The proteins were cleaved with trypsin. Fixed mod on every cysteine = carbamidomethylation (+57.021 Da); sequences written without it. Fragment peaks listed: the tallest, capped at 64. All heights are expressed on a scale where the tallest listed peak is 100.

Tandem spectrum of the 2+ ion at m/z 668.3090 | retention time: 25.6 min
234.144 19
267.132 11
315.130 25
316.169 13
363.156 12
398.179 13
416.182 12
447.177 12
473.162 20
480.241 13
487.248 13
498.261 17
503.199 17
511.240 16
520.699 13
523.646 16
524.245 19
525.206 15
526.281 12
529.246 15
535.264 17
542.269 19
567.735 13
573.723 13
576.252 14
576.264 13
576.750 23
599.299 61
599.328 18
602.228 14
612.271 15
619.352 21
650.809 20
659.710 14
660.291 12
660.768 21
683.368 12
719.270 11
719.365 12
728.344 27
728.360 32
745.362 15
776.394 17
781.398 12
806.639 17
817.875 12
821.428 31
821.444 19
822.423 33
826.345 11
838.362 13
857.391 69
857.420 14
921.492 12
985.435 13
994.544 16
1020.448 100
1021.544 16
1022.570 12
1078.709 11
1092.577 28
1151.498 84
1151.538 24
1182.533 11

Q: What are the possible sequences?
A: AIMYEETTYSK (99%)

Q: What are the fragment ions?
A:
y8 1020.448
y9 1151.498
y7 857.391
y5 599.299
y6 728.344
y2 234.144
y4 498.261
y9²⁺ 576.252
b3 316.169
y9-NH3²⁺ 567.735
b7 838.362
y4-H2O 480.241